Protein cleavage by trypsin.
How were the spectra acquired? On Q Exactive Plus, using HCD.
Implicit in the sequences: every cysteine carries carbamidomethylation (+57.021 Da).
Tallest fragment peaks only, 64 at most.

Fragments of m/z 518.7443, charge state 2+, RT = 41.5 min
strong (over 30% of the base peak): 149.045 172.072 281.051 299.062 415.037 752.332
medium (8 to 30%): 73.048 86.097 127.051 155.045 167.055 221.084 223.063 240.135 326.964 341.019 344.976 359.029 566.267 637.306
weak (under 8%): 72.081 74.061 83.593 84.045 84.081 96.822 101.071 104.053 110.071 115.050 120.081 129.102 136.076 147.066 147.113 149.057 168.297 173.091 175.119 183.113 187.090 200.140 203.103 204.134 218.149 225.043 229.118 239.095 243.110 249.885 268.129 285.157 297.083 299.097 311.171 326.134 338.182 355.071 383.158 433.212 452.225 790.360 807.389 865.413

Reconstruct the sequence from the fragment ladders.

From precursor m/z 518.7443 and charge 2+, the neutral mass comes to 1035.474 Da.

y fragments, read from the C-terminus, starting with one water and one proton (19.018):
y1 175.119: +156.101 = R
y2 338.182: +163.063 = Y
y3 452.225: +114.043 = N
y4 566.267: +114.042 = N
y5 637.306: +71.039 = A
y6 752.332: +115.026 = D
y7 865.413: +113.081 = L/I
Taking the last y ion from MH+ leaves 171.07 = a gap, perhaps G + N

b series | from N-terminus | start H+ (1.007):
b2 172.072: +171.065 = a gap, perhaps G + N
b3 285.157: +113.085 = L/I

Combined: [171.065]LDANNYR. These steps give only the mass of each gap. L = Leu or Ile.

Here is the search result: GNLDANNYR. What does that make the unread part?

The gap of 171.065 is GN, calculated 171.064.
The peptide's calculated mass is 1035.473 Da.

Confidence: 0.99
Interpreted peaks:
86.10 L/I immonium
136.08 Y immonium
155.05 b2-NH3
172.07 b2
175.12 y1
268.13 b3-NH3
285.16 b3
338.18 y2
383.16 b4-NH3
433.21 y7^2+
452.23 y3
566.27 y4
637.31 y5
752.33 y6
865.41 y7